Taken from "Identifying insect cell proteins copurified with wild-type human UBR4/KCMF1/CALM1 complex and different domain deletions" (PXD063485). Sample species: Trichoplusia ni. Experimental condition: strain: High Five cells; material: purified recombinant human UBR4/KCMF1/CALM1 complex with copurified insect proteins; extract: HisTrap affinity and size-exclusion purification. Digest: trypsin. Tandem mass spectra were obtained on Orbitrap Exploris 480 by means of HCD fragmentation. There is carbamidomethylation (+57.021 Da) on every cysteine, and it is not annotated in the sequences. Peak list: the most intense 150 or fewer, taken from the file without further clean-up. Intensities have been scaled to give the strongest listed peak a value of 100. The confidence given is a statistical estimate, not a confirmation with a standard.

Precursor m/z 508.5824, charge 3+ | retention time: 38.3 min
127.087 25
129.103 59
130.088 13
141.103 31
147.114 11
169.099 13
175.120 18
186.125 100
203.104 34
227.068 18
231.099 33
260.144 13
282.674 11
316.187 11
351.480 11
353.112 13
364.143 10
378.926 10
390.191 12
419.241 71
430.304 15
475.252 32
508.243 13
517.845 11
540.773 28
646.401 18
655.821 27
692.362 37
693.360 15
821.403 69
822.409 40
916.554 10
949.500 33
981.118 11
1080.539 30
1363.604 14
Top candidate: NVTEMKECIPFR
Estimated confidence: 0.99
Mods: only the fixed ones
Chemical formula: C65H106N18O20S2
Monoisotopic mass: 1522.7272 Da
Cleavages seen: 7 of 11
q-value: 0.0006
Protein: Large ribosomal subunit protein uL22 (LOC113503318, A0A7E5WJV7)
Position in protein: 50-61
Protein's organism: Trichoplusia ni
Measured neutral mass: 1522.725 Da
Order not fixed by the main ion series: N1-V2, T3-E4, C8-I9, P10-F11
Explained peaks: 175.120 is y1, 186.125 is a2, 203.104 is int. TE-28, 231.099 is int. TE, 260.144 is int. MK, 419.241 is y3, 475.252 is y7^2, 540.773 is y8^2, 655.821 is y10^2, 692.362 is y5, 693.360 is y5 13C, 821.403 is y6, 822.409 is y6 13C, 949.500 is y7, 1080.539 is y8